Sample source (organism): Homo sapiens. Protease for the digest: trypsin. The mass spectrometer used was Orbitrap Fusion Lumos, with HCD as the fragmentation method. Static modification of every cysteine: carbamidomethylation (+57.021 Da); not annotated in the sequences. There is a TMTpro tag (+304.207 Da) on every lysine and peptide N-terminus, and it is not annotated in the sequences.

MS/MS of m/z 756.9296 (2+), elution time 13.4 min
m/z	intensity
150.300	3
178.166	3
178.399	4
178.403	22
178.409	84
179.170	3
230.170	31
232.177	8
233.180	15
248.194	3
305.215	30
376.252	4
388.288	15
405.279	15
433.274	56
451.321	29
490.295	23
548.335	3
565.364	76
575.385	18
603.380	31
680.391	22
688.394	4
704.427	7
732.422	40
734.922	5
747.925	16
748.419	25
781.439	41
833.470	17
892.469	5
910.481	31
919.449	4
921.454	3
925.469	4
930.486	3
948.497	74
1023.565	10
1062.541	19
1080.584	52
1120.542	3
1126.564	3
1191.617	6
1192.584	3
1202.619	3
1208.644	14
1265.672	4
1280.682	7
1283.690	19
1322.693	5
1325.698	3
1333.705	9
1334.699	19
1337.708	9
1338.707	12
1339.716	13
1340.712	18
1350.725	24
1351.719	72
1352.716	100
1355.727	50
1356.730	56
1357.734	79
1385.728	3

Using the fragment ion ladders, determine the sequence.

Taking the precursor at m/z 756.9296 with its charge of 2+, we get a neutral mass of 1511.845 Da.

y ladder, starting at 19.018 for water plus a proton, read from the C-terminus:
y1 451.321: +432.303 = K(+304.21)
y2 565.364: +114.043 = N
y3 680.391: +115.027 = D
y4 781.439: +101.048 = T
y5 910.481: +129.042 = E
y6 1023.565: +113.084 = L/I
y7 1080.584: +57.019 = G
End of the y ladder to MH+: 432.27 = Q with the terminal +304.21

b fragments, read from the N-terminus, starting with one proton (1.007):
b1 433.274: +432.267 = Q with the terminal +304.21
b2 490.295: +57.021 = G
b3 603.380: +113.085 = L/I
b4 732.422: +129.042 = E
b5 833.470: +101.048 = T
b6 948.497: +115.027 = D
b7 1062.541: +114.044 = N
End of the b ladder to MH+ - H2O: 432.30 = K(+304.21)

The matching sequence is QGLETDNK, which has a calculated mass of 1511.844 Da. Note that the steps do not separate L from I.

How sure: confident, 99%
Explained peaks: 305.215 -> tag ion, 405.279 -> a1, 433.274 -> b1, 451.321 -> y1, 490.295 -> b2, 548.335 -> y2-NH3, 565.364 -> y2, 575.385 -> a3, 603.380 -> b3, 680.391 -> y3, 704.427 -> a4, 732.422 -> b4, 747.925 -> precursor-H2O(2+), 748.419 -> precursor-NH3(2+), 781.439 -> y4, 833.470 -> b5, 892.469 -> y5-H2O, 910.481 -> y5, 930.486 -> b6-H2O, 948.497 -> b6, 1023.565 -> y6, 1062.541 -> b7, 1080.584 -> y7